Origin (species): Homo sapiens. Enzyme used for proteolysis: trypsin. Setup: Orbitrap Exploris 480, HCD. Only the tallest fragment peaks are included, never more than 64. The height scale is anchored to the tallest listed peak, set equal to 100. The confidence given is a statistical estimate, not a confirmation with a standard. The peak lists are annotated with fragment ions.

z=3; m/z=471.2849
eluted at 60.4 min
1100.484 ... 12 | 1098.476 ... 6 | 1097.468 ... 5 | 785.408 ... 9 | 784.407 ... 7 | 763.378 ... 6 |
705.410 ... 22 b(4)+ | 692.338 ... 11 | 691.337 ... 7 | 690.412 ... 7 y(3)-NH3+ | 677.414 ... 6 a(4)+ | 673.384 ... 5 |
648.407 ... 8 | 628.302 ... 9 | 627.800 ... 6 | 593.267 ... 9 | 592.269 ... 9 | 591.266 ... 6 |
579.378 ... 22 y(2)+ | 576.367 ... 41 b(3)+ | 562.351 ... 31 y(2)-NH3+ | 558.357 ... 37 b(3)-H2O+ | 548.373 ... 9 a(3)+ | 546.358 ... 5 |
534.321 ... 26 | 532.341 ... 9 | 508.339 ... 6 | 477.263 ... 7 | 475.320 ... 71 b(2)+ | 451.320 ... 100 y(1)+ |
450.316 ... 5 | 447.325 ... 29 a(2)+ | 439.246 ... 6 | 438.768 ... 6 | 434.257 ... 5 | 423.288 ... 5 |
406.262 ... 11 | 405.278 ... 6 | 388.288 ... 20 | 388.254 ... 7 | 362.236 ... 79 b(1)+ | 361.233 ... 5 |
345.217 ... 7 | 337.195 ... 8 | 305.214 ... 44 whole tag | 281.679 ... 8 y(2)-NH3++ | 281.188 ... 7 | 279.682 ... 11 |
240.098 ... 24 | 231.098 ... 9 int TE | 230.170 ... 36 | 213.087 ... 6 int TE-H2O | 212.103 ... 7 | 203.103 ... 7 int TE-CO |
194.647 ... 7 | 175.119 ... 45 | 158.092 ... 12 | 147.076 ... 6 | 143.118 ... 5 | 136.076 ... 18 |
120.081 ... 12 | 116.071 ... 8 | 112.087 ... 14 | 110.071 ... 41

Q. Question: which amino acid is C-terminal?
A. K (lysine).

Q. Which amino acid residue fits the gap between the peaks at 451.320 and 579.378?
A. For a gap of 128.058, the match is glutamine (Q), with residue mass 128.059.

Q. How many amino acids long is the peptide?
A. Peptide length = 7 residues.

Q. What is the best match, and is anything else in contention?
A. [+304.2071]-GITEQQK[+304.2071]
Estimated confidence: 0.98